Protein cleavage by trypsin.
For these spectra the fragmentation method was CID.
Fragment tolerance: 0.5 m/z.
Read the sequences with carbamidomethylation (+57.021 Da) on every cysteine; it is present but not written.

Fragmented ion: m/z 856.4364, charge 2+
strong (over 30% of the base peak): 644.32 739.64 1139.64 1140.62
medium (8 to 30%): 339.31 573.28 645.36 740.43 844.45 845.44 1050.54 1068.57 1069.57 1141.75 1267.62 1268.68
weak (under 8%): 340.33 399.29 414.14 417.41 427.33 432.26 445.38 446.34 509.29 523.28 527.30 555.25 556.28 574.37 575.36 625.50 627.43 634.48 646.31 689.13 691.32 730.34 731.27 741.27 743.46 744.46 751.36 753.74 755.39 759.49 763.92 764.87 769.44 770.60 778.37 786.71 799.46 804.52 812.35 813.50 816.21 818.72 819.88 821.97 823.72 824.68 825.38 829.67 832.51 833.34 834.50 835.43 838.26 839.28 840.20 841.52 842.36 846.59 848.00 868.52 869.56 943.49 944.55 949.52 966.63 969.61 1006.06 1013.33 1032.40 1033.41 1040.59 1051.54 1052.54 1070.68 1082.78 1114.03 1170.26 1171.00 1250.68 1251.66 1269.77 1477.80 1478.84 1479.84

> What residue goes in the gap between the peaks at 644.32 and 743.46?
The two peaks differ by 99.14; this matches valine (V), residue mass 99.07.

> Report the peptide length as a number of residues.
Residue count: 15.

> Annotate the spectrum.
644.32 is y5+ | 743.46 is y6+ | 844.45 is y7+ | 943.49 is y8+ | 1139.64 is y10+ | 1267.62 is y11+ | 634.48 is y11++ | 1477.80 is y13+ | 739.64 is y13++ | 573.28 is b5+ | 769.44 is b7+ | 868.52 is b8+ | 969.61 is b9+ | 1068.57 is b10+ | 1250.68 is y11-NH3+ | 555.25 is b5-H2O+ | 1050.54 is b10-H2O+ | 574.37 is b5+ iso1 | 645.36 is y5+ iso1 | 744.46 is y6+ iso1 | 770.60 is b7+ iso1 | 845.44 is y7+ iso1 | 869.56 is b8+ iso1 | 944.55 is y8+ iso1 | 1069.57 is b10+ iso1 | 1140.62 is y10+ iso1 | 1251.66 is y11-NH3+ iso1 | 1268.68 is y11+ iso1 | 1478.84 is y13+ iso1

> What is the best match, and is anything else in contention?
SM[Oxidation]PIQPVVTVPDQER [99%]

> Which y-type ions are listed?
y5, y6, y7, y8, y10, y11 and y13.

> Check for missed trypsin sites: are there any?
No.